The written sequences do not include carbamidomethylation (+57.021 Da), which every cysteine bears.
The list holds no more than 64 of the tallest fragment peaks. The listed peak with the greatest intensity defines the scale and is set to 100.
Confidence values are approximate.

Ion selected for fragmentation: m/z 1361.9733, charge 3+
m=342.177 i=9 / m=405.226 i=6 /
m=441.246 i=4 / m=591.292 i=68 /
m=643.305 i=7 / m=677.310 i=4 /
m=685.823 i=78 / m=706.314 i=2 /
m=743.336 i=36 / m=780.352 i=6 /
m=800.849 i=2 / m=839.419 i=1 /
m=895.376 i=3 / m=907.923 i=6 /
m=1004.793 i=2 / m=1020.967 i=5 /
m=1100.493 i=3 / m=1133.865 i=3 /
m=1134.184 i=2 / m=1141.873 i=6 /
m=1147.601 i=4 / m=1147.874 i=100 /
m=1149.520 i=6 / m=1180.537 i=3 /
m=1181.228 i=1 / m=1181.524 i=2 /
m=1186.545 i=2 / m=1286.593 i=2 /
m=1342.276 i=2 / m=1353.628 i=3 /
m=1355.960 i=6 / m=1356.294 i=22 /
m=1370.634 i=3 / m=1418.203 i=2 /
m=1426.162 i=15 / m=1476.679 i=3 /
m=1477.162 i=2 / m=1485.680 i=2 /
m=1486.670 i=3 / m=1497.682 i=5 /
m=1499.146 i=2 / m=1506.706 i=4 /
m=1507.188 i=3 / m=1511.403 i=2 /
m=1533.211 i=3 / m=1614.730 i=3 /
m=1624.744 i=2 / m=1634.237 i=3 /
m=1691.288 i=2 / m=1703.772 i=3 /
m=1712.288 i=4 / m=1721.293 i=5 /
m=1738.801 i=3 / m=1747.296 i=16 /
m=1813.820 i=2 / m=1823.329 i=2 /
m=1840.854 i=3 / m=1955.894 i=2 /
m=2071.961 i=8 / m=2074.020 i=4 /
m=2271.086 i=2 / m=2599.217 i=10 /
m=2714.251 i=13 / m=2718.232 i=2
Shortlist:
- VQNVSDPVYAPNSYGGPAARPELTDDGGRWHADGEMVR	fairly high, 90%
Formula: C175H263N53O59S; Share of listed intensity explained: 61%; Bond coverage: 13 of 37; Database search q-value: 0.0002; Protein: Catalase (katA, Q0RKZ4); Organism: Frankia alni; Measured neutral mass: 4082.898 Da; Residues whose order the peaks leave open: V1-N3, S5-D6, P7-V8, Y9-R20, P21-E22, L23-T24, G27-R29, W30-A32, G34-E35, M36-R38
Marked peaks: y3 = 405.226, y5 = 591.292, y6 = 706.314, y9 = 1100.493, y12 = 1370.634, y12^2+ = 685.823, y13 = 1485.680, y13^2+ = 743.336, y14^2+ = 800.849, y16^2+ = 907.923, y18^2+ = 1020.967, y32^2+ = 1721.293, b3 = 342.177, b4 = 441.246, b6 = 643.305, b8 = 839.419, b25 = 2599.217, b26 = 2714.251, b33^2+ = 1747.296, y12-17^2+ = 677.310, y28-17^2+ = 1497.682, y29-17^2+ = 1533.211, y30-17^2+ = 1614.730, y32-18^2+ = 1712.288, y34-17^2+ = 1813.820, b13-18 = 1353.628, b33-17^2+ = 1738.801, p-18^3+ = 1355.960, p-17^3+ = 1356.294

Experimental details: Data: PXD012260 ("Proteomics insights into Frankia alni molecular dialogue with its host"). Organism(s): Frankia alni ACN14a. Recorded for this sample: strain: ACN14a. Digestion of the proteins employed trypsin. The mass spectrometer was Q Exactive.